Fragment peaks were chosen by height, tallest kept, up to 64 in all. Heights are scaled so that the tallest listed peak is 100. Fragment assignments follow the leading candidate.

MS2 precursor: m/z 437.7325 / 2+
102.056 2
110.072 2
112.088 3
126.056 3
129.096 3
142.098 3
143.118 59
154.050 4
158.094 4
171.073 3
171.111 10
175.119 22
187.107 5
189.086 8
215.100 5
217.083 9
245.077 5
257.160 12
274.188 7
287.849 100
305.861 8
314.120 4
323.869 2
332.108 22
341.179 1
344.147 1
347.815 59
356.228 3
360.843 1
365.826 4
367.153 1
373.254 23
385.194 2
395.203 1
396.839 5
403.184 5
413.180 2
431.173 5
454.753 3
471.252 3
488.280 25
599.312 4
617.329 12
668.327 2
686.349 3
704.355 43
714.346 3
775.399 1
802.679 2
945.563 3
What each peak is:
175.119  y1
274.188  y2
373.254  y3
488.280  y4
617.329  y5
704.355  y6
171.111  b2
158.094  y1-NH3
257.160  y2-NH3
356.228  y3-NH3
471.252  y4-NH3
599.312  y5-H2O
686.349  y6-H2O
143.118  a2
187.107  internal-DV-CO
189.086  internal-SE-CO
215.100  internal-DV
217.083  internal-SE
245.077  internal-ED
332.108  internal-SED
344.147  internal-EDV
431.173  internal-SEDV
102.056  imm(E)
112.088  imm(R-NH3)
ID: GLSEDVVR
Posterior probability: 99%
Monoisotopic mass: 873.4556 Da
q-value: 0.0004
From protein: Predicted membrane components of an uncharacterized iron-regulated ABC-type transporter SufB (Cgl1564, Q8NQ75)
Order not shown by the fragments: G1-L2

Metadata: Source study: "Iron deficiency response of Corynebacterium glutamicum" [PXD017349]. Sampled organism(s): Corynebacterium glutamicum ATCC 13032. Cells disrupted by bead beating; soluble proteins digested in solution with trypsin; ultrafiltered through a 10 kDa filter; nanoLC-MS/MS shotgun (DDA) and SWATH-MS on a TripleTOF 6600. The sample: strain: ATCC 13032; genotype: wild type; material: cells; medium: glucose minimal medium; time: late exponential phase; treatment: regular iron; dose: 36 µM iron. Proteins were digested with trypsin. MS used: TripleTOF 6600.